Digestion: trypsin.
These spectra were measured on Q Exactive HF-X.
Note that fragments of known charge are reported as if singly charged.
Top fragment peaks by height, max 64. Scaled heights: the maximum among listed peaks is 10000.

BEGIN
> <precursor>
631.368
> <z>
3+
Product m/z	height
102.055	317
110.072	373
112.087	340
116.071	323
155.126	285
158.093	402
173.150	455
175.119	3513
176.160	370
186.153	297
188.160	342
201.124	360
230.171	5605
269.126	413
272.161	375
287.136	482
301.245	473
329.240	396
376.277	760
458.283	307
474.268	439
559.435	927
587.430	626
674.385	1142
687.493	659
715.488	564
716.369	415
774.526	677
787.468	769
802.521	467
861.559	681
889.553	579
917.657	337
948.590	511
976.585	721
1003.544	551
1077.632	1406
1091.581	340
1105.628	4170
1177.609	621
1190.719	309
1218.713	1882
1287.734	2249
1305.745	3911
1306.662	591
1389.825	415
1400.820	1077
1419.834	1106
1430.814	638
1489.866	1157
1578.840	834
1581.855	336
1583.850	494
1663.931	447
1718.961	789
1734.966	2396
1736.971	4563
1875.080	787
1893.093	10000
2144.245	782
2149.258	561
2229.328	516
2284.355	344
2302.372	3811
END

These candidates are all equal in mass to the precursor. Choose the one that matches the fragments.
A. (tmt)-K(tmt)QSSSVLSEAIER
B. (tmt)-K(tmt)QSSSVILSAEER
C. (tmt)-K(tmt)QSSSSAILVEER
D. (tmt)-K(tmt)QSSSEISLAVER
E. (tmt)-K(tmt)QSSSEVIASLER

Choice D, (tmt)-K(tmt)QSSSEISLAVER. How many b and y ions does each candidate match? 8 for A, 8 for B, 8 for C, 15 for D and 10 for E.

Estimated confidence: confident
Interpreted peaks: 102.06 [Imm-E]; 112.09 [Imm-R-NH3]; 158.09 [y1-NH3]; 175.12 [y1]; 230.17 [tag ion]; 272.16 [internal SLA]; 287.14 [y2-NH3]; 474.27 [y4]; 559.44 [a1]; 587.43 [b1]; 674.39 [y6]; 687.49 [a2]; 715.49 [b2]; 774.53 [a3]; 787.47 [y7]; 802.52 [b3]; 861.56 [a4]; 889.55 [b4]; 948.59 [a5]; 976.59 [b5]; 1003.54 [y9]; 1077.63 [a6]; 1105.63 [b6]; 1177.61 [y11]; 1190.72 [a7]; 1218.71 [b7]; 1287.73 [b8-H2O]; 1305.75 [b8]; 1400.82 [b9-H2O]; 1489.87 [b10]